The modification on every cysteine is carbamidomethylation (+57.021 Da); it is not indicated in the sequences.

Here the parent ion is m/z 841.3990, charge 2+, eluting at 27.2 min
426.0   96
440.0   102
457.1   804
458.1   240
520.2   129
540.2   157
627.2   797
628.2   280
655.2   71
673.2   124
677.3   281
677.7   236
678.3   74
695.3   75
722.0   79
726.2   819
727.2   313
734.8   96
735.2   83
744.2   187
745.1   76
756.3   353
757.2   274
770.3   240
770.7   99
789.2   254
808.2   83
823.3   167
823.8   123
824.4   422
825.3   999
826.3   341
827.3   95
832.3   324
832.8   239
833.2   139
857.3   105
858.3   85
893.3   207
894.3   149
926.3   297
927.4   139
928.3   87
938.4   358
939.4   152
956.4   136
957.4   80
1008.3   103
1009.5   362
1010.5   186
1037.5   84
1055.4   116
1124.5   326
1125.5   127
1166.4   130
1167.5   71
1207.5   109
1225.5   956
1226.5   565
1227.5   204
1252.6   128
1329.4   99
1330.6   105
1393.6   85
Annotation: 457.1 y4 | 756.3 y7 | 893.3 y8 | 1008.3 y9 | 540.2 y10^2 | 1166.4 y11 | 1329.4 y12 | 722.0 y13^2 | 789.2 b8 | 926.3 b9 | 1225.5 b12 | 1393.6 b14 | 1207.5 b12-H2O | 832.3 p-H2O^2 | 458.1 y4 isotope | 894.3 y8 isotope | 927.4 b9 isotope | 1167.5 y11 isotope | 1226.5 b12 isotope
Candidate: APAIYSADHPSDPANR - 0.50 or APALYSADHPSDPANR - 0.50
The sequence fits with Ile and with Leu.

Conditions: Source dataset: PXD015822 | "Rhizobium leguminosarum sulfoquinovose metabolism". The sample was taken from Rhizobium cf. leguminosarum. Conditions of this sample: material: whole cell lysate; treatment: sulfoquinovose. Digestion: trypsin. Instrument and fragmentation method: LTQ Orbitrap Elite, CID. Fragments were measured at unit resolution, so match them within 0.5 m/z.